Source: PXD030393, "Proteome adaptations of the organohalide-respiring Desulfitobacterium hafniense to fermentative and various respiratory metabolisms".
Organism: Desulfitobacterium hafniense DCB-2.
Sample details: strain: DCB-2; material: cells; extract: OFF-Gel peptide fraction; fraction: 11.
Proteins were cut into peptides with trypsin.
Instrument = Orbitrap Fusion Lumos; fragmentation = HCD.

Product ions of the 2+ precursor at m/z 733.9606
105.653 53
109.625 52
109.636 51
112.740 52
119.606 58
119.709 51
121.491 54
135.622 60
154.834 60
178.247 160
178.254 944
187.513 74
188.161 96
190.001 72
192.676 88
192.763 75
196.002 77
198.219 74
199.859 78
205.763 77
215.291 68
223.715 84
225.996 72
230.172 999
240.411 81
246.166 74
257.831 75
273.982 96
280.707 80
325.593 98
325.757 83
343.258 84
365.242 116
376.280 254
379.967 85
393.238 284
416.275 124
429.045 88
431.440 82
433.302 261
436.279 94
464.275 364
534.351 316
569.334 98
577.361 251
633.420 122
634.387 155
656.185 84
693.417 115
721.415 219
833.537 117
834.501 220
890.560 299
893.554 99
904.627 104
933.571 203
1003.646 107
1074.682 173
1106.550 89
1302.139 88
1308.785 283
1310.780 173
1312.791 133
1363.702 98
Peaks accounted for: 376.280 is y1, 433.302 is y2, 534.351 is y3, 633.420 is y4, 833.537 is y6, 890.560 is y7, 1003.646 is y8, 1074.682 is y9, 393.238 is b1, 464.275 is b2, 577.361 is b3, 634.387 is b4, 721.415 is b5, 834.501 is b6, 933.571 is b7, 416.275 is y2-NH3, 365.242 is a1, 436.279 is a2, 693.417 is a5, 230.172 is tag ion
Putative peptide: [TMT6plex]-YALGSLVTGK[TMT6plex]
ID confidence: secure
Error: +10.7 ppm
Explained intensity: 50%
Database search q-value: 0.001
Organism: Desulfitobacterium hafniense
Precursor neutral mass: 1465.907 Da